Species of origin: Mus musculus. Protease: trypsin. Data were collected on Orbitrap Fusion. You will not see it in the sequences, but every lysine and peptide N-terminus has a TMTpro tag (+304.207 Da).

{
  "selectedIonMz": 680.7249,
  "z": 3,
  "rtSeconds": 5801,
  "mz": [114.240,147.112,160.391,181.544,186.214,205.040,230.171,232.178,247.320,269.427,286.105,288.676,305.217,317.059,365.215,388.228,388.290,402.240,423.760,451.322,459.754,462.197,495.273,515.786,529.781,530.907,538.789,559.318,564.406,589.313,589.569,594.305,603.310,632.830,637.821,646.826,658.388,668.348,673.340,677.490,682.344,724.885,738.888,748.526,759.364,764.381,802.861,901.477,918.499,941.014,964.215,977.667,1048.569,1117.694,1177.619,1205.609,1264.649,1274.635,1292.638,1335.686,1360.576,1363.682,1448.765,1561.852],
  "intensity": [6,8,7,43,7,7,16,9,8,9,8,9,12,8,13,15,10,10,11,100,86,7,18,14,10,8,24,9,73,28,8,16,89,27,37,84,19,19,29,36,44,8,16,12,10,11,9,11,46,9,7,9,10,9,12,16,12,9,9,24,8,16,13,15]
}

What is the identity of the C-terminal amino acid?
Residue: lysine (K).

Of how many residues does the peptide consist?
The peptide is 14 residues long.

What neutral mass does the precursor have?
The value is 2039.153 Da, the product of (m/z − 1.00728) and 3.

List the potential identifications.
RDVAGDASESALLK
Probability: 0.99

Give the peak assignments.
451.32: y1; 603.31: b9(2+); 459.75: b6(2+); 646.83: b10(2+); 564.41: y2; 918.50: b6; 682.34: b11(2+); 637.82: b10-18(2+); 677.49: y3; 673.34: b11-18(2+); 538.79: b8(2+); 1335.69: a11; 658.39: b3-17; 495.27: b7(2+); 1363.68: b11; 594.31: b9-18(2+); 1205.61: b9; 738.89: b12(2+); 1561.85: y13-18; 365.22: b4-17(2+); 1177.62: a9; 305.22: intact tag; 1264.65: a10; 748.53: y4; 901.48: b6-17; 529.78: b8-18(2+); 402.24: b5(2+); 559.32: b2-17; 1292.64: b10; 1274.64: b10-18; 288.68: b2(2+)